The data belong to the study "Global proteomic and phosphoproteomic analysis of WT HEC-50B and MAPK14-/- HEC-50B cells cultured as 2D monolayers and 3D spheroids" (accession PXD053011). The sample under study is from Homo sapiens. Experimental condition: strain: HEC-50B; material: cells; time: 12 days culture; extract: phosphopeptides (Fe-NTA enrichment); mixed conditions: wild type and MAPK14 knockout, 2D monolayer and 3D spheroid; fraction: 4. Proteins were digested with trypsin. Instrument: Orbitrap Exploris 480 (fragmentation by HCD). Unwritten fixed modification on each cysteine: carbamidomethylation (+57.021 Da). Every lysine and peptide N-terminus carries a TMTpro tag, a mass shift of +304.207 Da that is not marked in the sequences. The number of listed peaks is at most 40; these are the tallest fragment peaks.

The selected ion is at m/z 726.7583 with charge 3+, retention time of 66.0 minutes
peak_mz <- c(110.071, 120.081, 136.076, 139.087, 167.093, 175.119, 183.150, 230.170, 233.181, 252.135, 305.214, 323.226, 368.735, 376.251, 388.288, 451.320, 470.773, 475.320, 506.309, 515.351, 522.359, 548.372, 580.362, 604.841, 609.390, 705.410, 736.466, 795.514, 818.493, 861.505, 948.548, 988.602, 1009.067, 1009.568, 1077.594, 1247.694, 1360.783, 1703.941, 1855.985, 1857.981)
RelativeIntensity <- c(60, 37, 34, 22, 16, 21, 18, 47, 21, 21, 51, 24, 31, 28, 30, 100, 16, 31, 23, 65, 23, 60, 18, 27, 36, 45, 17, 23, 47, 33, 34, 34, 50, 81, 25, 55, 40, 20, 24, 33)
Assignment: AVTEILGIEPDREK
Assignment confidence: 99%
Modified residues: only the fixed ones | Calculated monoisotopic mass: 2177.2553 Da | Error: -1.0 ppm | Cleavages seen: 11 of 13 | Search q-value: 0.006 | From protein: Translin (TSN, Q15631) | Residues: 118-131 | Neutral mass: 2177.253 Da | Specificity: one end was not made by the enzyme | Order not shown by the fragments: T3-E4, P10-D11
Ion assignments: y(1) (451.32); y(2) (580.36); y(3) (736.47); y(3)++ (368.74); y(5) (948.55); y(6) (1077.59); y(8) (1247.69); y(9) (1360.78); y(12) (1703.94); b(1) (376.25); b(2) (475.32); b(4) (705.41); b(5) (818.49); b(7) (988.60); a(3) (548.37); cleaved tag (305.21)